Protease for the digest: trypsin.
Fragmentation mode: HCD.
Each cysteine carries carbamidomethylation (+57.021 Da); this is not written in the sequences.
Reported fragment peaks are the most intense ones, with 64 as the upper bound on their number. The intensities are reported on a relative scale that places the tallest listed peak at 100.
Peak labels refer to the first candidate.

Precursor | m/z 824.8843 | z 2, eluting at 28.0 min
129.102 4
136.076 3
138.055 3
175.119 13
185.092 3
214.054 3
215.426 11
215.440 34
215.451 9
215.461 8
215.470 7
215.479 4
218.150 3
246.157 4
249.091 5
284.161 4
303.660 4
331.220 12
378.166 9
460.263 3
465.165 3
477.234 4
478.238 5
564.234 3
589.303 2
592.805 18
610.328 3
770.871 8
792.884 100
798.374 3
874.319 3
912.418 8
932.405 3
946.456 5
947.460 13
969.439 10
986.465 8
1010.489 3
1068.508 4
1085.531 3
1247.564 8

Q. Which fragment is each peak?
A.
* 792.884 = prec-CH4SO²⁺
* 592.805 = y10²⁺
* 175.119 = y1
* 331.220 = y2
* 969.439 = y8-NH3
* 912.418 = y7-NH3
* 986.465 = y8
* 249.091 = b2
* 1068.508 = y9-NH3
* 798.374 = y6-NH3
* 460.263 = y3
* 1085.531 = y9
* 564.234 = b5
* 185.092 = b2-CH4SO
* 465.165 = b4
* 589.303 = y4

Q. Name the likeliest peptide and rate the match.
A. TM(+15.99)TDVVGNPEEERR 0.99

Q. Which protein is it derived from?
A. SWI/SNF-related matrix-associated actin-dependent regulator of chromatin subfamily D member 1 (SMARCD1, Q96GM5, Homo sapiens), residues 465 to 478 (other genes whose proteins hold it: 1).